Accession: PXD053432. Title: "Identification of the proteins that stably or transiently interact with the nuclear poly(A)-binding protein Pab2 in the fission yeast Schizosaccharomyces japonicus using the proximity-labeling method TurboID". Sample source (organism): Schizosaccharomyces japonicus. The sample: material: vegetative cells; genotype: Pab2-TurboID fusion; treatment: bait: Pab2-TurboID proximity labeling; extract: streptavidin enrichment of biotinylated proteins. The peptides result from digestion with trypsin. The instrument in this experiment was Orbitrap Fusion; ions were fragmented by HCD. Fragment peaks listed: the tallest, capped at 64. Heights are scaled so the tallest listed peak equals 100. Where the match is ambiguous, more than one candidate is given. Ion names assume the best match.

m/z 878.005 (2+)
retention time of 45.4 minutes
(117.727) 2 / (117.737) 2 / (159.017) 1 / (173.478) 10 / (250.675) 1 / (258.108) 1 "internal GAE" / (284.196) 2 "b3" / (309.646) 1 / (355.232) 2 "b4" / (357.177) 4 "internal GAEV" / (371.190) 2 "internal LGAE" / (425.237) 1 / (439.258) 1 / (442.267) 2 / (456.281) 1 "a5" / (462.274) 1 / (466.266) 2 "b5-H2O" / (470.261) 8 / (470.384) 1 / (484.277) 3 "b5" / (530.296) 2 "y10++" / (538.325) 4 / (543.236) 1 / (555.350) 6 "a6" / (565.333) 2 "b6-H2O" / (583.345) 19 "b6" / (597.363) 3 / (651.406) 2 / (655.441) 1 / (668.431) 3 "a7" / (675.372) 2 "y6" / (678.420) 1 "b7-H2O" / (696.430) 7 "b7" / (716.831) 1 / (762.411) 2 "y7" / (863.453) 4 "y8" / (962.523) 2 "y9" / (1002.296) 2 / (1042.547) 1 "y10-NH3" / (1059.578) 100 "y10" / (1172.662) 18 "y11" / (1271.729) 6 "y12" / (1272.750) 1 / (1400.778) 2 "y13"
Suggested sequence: LLGAEVIPVTSGTQTLR
Conf.: 99%
Elemental formula: C77H135N21O25; Monoisotopic mass: 1753.9938 Da; Intensity explained: 80%; Bonds covered: 9 of 16; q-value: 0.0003; Protein: Tryptophan synthase (trp2, B6K8C9); Taxon: Schizosaccharomyces japonicus